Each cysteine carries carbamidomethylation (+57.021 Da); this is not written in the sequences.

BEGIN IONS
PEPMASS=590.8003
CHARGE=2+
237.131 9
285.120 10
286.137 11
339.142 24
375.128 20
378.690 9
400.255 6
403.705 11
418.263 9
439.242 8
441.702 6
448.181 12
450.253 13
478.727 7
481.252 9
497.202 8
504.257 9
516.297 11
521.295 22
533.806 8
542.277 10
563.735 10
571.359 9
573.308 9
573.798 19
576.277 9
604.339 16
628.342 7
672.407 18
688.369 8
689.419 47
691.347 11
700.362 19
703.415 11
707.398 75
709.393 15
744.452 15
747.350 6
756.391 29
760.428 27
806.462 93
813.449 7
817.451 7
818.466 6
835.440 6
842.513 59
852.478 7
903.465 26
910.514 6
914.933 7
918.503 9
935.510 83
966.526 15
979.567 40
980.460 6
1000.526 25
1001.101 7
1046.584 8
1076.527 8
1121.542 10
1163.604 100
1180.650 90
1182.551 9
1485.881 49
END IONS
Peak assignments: 450.253 = y4, 521.295 = y5 +A, 707.398 = y7 +SV, 806.462 = y8 +V, 935.510 = y9 +E, 375.128 = b3 +NME, 504.257 = y5-NH3
Peptide: NMEVSVATTTK [0.90]
Modified residues: none
Elemental formula: C48H85N13O19S
Backbone bonds with an ion: 5 of 10
Organism: Homo sapiens
Neutral mass: 1179.586 Da

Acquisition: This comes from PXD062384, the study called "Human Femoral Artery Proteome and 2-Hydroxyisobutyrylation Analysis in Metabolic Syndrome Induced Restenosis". This sample is of Homo sapiens origin. The peptides come from proteins digested with trypsin. The data come from timsTOF Pro. Where isotope peaks gave a fragment's charge, it was converted to its singly charged m/z.